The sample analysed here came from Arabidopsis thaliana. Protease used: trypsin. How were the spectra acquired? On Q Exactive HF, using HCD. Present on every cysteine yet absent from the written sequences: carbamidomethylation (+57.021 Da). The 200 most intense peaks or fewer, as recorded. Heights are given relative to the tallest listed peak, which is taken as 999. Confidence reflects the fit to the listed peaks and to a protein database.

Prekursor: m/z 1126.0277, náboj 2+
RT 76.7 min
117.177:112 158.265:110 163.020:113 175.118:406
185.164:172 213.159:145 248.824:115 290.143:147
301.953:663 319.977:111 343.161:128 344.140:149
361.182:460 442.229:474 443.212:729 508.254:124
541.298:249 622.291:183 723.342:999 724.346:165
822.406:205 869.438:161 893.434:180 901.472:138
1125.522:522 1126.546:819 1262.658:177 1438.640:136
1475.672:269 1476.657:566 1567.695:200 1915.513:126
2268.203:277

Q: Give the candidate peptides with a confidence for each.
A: VLDDIQENSNTEAVTNFADR [99%]

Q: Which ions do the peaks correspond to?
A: 175.118 is y(1), 185.164 is a(2), 213.159 is b(2), 290.143 is y(2), 361.182 is y(3), 443.212 is b(4), 508.254 is y(4), 622.291 is y(5), 723.342 is y(6), 724.346 is y(6) isotope, 822.406 is y(7), 893.434 is y(8), 1438.640 is y(13), 1567.695 is y(14)

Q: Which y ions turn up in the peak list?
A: y1, y2, y3, y4, y5, y6, y7, y8, y13 and y14.

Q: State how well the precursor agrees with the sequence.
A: The expected m/z is 1126.0273, making the error +0.4 ppm.